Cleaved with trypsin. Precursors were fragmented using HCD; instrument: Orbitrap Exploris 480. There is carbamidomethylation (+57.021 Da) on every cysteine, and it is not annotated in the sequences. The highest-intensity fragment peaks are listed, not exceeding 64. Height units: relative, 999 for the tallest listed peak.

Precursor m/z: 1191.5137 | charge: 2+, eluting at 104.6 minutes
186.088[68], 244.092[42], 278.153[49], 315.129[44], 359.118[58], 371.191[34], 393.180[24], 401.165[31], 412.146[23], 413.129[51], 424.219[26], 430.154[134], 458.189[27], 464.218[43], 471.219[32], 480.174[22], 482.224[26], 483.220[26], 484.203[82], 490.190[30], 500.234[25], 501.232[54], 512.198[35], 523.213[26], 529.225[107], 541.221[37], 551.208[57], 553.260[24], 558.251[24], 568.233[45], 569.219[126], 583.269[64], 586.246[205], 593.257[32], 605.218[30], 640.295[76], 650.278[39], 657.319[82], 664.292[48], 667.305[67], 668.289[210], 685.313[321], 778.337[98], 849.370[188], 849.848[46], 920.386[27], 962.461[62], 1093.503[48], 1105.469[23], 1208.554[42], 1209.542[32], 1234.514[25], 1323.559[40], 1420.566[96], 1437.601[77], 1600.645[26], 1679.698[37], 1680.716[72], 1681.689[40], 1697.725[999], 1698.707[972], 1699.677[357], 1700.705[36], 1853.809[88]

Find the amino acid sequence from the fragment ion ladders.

At charge 2+, a precursor m/z of 1191.5137 gives a neutral mass of 2381.013 Da.

y series, read from the C-terminus, beginning at water plus a proton (19.018):
y2 278.153: +259.135 = a gap (could be K + M, in either order)
y3 393.180: +115.027 = D
y4 464.218: +71.038 = A
y5 593.257: +129.039 = E
y6 664.292: +71.035 = A
y7 778.337: +114.045 = N
y8 849.370: +71.033 = A
y9 962.461: +113.091 = L/I
y10 1093.503: +131.042 = M
y12 1323.559: +230.056 = possibly D + D
y13 1437.601: +114.042 = N
y14 1600.645: +163.044 = Y
Difference between MH+ and the last y ion: 781.38 = a stretch of undetermined residues

Stepping through the b ions from the N-terminus, beginning from a proton (1.007):
b2 186.088: +185.081 = a gap (could be A + N, or G + Q, in either order)
b3 315.129: +129.041 = E
b4 430.154: +115.025 = D
b5 529.225: +99.071 = V
b6 586.246: +57.021 = G
b7 685.313: +99.067 = V
b? 1420.566: +735.253 = a stretch of undetermined residues

Given the precursor mass, the b ion at 685.313 and the y ion at 1600.645 break bonds that are 97.07 apart: P

Result: [185.081 Da]EDVGVPYN[230.056 Da]MLANAEAD[259.135 Da], incomplete where a mass is shown. Mass does not tell L from I, so L stands for either.

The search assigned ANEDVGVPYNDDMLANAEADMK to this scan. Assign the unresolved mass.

The gap of 185.081 is AN, calculated 185.080.
The gap of 230.056 is DD, calculated 230.054.
The gap of 259.135 is MK, calculated 259.135.
Whole peptide: calculated 2381.015 Da, measured 2381.013.

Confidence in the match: secure, 98%
Ions assigned: b2 = 186.09, int(NE) = 244.09, y2 = 278.15, b3 = 315.13, int(NED) = 359.12, int(DVGV) = 371.19, y3 = 393.18, int(EDVG) = 401.17, b4-H2O = 412.15, b4-NH3 = 413.13, b4 = 430.15, int(NEDV) = 458.19, y4 = 464.22, int(PYND) = 490.19, a5 = 501.23, b5-NH3 = 512.20, b5 = 529.23, a6 = 558.25, b6-H2O = 568.23, b6-NH3 = 569.22, b6 = 586.25, y5 = 593.26, int(PYNDD) = 605.22, a7 = 657.32, y6 = 664.29, b7-H2O = 667.31, b7-NH3 = 668.29, b7 = 685.31, y7 = 778.34, y8 = 849.37, y9 = 962.46, y10 = 1093.50, y12 = 1323.56, b13 = 1420.57, y13 = 1437.60, y14 = 1600.65, y15-H2O = 1679.70, y15-NH3 = 1680.72, y15 = 1697.73, b16-H2O = 1700.71, y17 = 1853.81